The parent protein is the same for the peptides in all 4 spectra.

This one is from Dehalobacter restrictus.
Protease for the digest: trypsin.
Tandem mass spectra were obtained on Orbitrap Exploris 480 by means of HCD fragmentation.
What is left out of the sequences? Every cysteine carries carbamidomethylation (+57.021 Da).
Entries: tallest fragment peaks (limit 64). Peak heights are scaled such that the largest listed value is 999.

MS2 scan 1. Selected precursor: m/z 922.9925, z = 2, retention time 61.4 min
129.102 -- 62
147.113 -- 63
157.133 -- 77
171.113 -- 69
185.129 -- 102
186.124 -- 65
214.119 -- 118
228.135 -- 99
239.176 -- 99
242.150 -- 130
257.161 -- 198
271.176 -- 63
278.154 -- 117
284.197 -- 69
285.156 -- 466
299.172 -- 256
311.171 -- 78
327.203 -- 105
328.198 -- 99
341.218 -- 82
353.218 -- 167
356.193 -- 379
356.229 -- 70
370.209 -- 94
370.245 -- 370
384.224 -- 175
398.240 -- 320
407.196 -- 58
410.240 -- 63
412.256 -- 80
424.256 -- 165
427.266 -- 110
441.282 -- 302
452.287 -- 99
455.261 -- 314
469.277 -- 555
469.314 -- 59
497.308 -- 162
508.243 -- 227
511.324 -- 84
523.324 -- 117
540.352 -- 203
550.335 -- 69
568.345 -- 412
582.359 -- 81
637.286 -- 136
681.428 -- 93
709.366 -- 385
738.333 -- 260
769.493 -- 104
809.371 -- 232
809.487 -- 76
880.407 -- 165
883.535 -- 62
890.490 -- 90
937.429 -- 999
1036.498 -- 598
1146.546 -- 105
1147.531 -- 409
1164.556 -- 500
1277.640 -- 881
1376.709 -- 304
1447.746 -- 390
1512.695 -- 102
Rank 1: LAGGVAVIQVGAATETEMK
Confidence in the match: 0.99
Peak identities:
129.10 y1-18
147.11 y1
157.13 a2
171.11 VA internal
185.13 b2
214.12 GGV internal
228.14 QV internal
242.15 b3
271.18 a4
278.15 y2
284.20 AVI internal
285.16 QVG internal
299.17 b4
327.20 GVAV internal
341.22 VIQ internal
356.19 QVGA internal
370.25 a5
398.24 b5
407.20 y3
412.26 AVIQ internal
441.28 a6
469.28 b6
508.24 y4
540.35 a7
550.34 b7-18
568.35 b7
637.29 y5
681.43 b8
738.33 y6
809.37 y7
809.49 b9
880.41 y8
937.43 y9
1036.50 y10
1146.55 y11-18
1147.53 y11-17
1164.56 y11
1277.64 y12
1376.71 y13
1447.75 y14

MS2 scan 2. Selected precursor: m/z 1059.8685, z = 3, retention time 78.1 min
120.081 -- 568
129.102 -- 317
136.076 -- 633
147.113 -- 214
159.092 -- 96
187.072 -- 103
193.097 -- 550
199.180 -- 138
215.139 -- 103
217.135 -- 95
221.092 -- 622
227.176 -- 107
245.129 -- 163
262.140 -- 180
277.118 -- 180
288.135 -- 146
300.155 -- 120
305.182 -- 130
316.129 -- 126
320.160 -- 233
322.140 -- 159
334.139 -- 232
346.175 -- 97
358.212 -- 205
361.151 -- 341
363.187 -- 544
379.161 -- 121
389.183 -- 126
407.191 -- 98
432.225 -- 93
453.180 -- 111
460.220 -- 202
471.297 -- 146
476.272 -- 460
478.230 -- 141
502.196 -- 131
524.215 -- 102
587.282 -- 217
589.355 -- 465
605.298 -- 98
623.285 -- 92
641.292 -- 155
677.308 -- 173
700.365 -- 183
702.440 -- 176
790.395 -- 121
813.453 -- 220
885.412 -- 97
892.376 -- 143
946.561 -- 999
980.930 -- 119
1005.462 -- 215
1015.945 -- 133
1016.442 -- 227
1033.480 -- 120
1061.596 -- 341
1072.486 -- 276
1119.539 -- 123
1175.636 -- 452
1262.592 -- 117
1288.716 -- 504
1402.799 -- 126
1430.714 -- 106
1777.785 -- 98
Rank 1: GYVSAYMITDTDKMEAILNDPFILITDK
Confidence in the match: 0.99
Peak identities:
120.08 imm. F
129.10 y1-18
136.08 imm. Y
147.11 y1
193.10 a2
199.18 IL-28 internal
215.14 IT internal
217.14 PF-28 internal
221.09 b2
227.18 IL internal
245.13 PF internal
262.14 y2
320.16 b3
322.14 SAY internal
358.21 PFI internal
363.19 y3
389.18 b4-18
407.19 b4
453.18 SAYM internal
460.22 b5-18
471.30 PFIL internal
476.27 y4
478.23 b5
589.36 y5
623.29 b6-18
641.29 b6
702.44 y6
885.41 b8
946.56 y8
1061.60 y9
1175.64 y10
1288.72 y11

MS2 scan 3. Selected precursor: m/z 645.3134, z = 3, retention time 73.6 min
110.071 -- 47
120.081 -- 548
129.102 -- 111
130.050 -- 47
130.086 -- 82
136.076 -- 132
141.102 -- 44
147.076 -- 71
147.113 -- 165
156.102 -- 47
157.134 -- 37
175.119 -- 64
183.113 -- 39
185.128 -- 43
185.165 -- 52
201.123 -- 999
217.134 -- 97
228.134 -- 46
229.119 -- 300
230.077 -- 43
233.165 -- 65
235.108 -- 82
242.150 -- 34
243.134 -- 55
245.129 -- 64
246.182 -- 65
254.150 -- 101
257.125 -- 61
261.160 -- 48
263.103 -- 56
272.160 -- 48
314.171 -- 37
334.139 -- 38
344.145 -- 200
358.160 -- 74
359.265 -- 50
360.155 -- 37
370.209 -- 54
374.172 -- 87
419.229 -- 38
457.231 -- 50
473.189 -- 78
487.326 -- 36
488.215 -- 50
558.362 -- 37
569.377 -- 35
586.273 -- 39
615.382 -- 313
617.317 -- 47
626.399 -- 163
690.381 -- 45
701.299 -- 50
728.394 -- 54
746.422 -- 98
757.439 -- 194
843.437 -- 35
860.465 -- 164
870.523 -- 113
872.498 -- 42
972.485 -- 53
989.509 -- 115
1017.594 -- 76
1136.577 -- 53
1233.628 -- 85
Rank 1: DIDLEDPFENMGAQLVK
Confidence in the match: 0.99
Peak identities:
120.08 imm. F
129.10 y1-18
130.09 y1-17
147.11 y1
201.12 a2
217.13 PF-28 internal
229.12 b2
242.15 QL internal
243.13 LE internal
245.13 PF internal
246.18 y2
257.13 GAQ internal
344.15 b3
358.16 DLE internal
359.27 y3
360.16 DPF internal
370.21 GAQL internal
374.17 PFE internal
457.23 b4
473.19 DLED internal
487.33 y4
488.22 PFEN internal
558.36 y5
586.27 b5
615.38 y6
617.32 y11^2+
701.30 b6
746.42 y7
843.44 y8-17
860.47 y8
972.49 y9-17
989.51 y9
1136.58 y10
1233.63 y11
Looks chimeric with: ASIFIMGPLLAR (2+), giving y1 175.12, b3 272.16, b4 419.23, y5 569.38, y6 626.40, y7 757.44, y8 870.52, y9 1017.59

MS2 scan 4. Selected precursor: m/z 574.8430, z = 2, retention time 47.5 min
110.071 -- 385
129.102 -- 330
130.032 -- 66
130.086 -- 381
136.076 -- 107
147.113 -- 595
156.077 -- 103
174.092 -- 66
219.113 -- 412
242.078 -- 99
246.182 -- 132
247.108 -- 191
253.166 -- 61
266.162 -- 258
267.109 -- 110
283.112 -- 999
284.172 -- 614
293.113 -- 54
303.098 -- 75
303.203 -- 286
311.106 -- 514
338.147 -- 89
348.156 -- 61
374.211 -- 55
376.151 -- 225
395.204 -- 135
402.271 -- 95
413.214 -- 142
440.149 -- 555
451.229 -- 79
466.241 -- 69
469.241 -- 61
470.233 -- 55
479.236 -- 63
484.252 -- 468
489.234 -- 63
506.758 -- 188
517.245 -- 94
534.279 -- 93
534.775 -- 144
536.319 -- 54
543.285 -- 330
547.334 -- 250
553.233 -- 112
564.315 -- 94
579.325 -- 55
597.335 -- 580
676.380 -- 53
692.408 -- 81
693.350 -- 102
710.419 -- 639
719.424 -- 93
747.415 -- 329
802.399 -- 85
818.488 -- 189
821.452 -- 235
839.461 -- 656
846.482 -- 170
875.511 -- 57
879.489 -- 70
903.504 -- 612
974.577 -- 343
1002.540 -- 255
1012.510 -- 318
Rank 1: LRGTFTAVGVK
Confidence in the match: 0.99
Peak identities:
129.10 y1-18
130.09 y1-17
147.11 y1
246.18 y2
253.17 b2-17
303.20 y3
374.21 b7^2+
402.27 y4
676.38 b6
719.42 a7
747.42 b7
818.49 a8
846.48 b8
875.51 a9
879.49 y9
903.50 b9

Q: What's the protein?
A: Chaperonin GroEL (groL, A0A857DKG4).

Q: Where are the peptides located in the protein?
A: DIDLEDPFENMGAQLVK (58-74), GYVSAYMITDTDKMEAILNDPFILITDK (196-223), LRGTFTAVGVK (265-275), LAGGVAVIQVGAATETEMK (370-388).

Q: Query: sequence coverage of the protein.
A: 75 of 544 residues (14%).